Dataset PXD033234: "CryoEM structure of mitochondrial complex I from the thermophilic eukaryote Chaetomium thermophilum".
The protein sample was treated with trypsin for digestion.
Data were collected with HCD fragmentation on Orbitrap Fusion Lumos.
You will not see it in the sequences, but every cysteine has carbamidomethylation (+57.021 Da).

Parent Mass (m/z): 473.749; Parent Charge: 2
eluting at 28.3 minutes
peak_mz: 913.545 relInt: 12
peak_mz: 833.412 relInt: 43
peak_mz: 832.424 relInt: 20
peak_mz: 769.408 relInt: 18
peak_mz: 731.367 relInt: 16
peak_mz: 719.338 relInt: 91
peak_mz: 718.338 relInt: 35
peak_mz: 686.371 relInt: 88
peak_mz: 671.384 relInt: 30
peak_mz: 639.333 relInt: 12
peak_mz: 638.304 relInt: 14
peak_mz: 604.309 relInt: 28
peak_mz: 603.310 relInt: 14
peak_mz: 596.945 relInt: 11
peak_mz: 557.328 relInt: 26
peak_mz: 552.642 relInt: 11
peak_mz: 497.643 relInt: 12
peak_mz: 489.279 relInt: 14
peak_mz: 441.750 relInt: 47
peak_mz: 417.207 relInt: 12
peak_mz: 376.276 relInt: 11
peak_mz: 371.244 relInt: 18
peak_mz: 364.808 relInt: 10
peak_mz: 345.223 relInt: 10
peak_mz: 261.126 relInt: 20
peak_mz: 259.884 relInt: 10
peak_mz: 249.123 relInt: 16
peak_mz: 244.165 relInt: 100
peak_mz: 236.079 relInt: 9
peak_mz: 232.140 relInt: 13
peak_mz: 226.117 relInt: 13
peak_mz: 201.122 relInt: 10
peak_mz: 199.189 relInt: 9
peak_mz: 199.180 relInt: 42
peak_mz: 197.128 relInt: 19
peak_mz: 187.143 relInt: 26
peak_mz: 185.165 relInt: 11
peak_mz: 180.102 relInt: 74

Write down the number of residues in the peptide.
The peptide has 8 residues.

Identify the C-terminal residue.
Lysine [K].

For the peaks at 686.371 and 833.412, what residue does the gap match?
They sit 147.041 apart, and that matches methionine (M) with oxidation (residue mass 147.035).

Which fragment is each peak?
mz,ion
244.165,y2 +PK
557.328,y5 +AEL
686.371,y6 +E
833.412,y7 +M[+15.9949]
417.207,y7^2
261.126,b2 +LM[+15.9949]
769.408,y7-CH4SO
197.128,b2-CH4SO
639.333,b6-CH4SO
441.750,prec-CH4SO^2

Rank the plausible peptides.
* LM[+15.9949]EAELPK	near certain, 99%